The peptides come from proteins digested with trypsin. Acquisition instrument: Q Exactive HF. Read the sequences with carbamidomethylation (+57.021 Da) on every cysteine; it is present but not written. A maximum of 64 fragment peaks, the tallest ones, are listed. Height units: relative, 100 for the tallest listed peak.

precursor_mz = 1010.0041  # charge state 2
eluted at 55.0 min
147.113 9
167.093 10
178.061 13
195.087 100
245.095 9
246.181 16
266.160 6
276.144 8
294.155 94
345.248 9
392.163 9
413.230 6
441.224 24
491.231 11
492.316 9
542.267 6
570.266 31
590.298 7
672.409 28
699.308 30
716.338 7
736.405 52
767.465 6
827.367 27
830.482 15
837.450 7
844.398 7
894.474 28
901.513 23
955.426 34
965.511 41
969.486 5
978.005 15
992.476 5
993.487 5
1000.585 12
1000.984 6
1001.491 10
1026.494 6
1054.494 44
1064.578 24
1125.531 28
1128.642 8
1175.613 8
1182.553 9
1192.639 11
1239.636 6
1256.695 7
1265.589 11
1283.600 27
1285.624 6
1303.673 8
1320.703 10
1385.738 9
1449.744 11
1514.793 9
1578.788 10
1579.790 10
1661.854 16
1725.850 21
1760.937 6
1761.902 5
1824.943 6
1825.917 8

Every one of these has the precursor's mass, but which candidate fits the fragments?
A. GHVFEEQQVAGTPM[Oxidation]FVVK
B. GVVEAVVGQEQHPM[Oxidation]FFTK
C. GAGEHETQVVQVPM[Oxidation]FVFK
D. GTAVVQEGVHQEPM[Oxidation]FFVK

Best fit: A

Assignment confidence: confident
Interpreted peaks: 147.113 y1 | 167.093 a2 | 195.087 b2 | 245.095 int(PM[Oxidation]) | 246.181 y2 | 266.160 a3 | 276.144 b3-H2O | 294.155 b3 | 345.248 y3 | 392.163 int(PM[Oxidation]F) | 413.230 a4 | 441.224 b4 | 491.231 int(PM[Oxidation]FV) | 492.316 y4 | 570.266 b5 | 590.298 int(PM[Oxidation]FVV) | 672.409 y6-CH4SO | 699.308 b6 | 736.405 y6 | 827.367 b7 | 830.482 y8-CH4SO | 837.450 y7 | 894.474 y8 | 901.513 y9-CH4SO | 955.426 b8 | 965.511 y9 | 978.005 prec-CH4SO++ | 1000.585 y10-CH4SO | 1001.491 prec-NH3++ | 1026.494 a9 | 1054.494 b9 | 1064.578 y10 | 1125.531 b10 | 1128.642 y11-CH4SO | 1175.613 y11-NH3 | 1182.553 b11 | 1192.639 y11 | 1256.695 y12-CH4SO | 1265.589 b12-H2O | 1283.600 b12 | 1303.673 y12-NH3 | 1320.703 y12 | 1385.738 y13-CH4SO | 1449.744 y13 | 1514.793 y14-CH4SO | 1578.788 y14 | 1579.790 y14 isotope | 1661.854 y15-CH4SO | 1725.850 y15